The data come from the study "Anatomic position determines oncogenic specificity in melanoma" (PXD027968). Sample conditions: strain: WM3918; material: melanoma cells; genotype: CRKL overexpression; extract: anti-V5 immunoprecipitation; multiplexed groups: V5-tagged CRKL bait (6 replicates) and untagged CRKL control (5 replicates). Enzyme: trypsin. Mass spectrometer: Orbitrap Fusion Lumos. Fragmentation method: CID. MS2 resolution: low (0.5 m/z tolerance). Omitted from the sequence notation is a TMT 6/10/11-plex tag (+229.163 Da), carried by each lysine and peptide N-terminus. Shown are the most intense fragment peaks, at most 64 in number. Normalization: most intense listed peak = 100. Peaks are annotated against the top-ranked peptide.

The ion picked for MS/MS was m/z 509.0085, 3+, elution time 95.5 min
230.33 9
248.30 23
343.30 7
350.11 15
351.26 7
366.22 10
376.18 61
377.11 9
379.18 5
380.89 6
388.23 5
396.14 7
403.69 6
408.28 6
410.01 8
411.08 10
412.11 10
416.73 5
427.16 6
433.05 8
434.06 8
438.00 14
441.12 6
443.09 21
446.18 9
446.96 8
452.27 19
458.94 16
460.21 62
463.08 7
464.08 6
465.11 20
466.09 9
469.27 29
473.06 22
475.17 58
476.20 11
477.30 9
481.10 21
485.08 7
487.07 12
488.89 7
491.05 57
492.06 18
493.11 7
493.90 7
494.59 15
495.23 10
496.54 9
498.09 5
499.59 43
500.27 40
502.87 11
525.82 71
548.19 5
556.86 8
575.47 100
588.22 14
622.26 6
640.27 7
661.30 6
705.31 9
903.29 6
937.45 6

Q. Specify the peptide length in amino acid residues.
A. Peptide length = 10 residues.

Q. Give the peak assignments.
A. {"y1 +K": 376.18, "y2 +V": 475.17, "y3 +L": 588.22, "y6++ +PSL": 443.09, "y7++ +S": 487.07, "b1 +L": 343.30, "b4 +PLS": 640.27, "b7 +PSL": 937.45, "b7++": 469.27, "b8++ +L": 525.82, "b9++ +V": 575.47, "b4-H2O": 622.26, "b6-H2O++": 403.69, "b7-H2O++": 460.21, "a2": 412.11, "y1 iso1": 377.11, "y2 iso1": 476.20}

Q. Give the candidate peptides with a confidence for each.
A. LPLSPSLLVK, probability 99%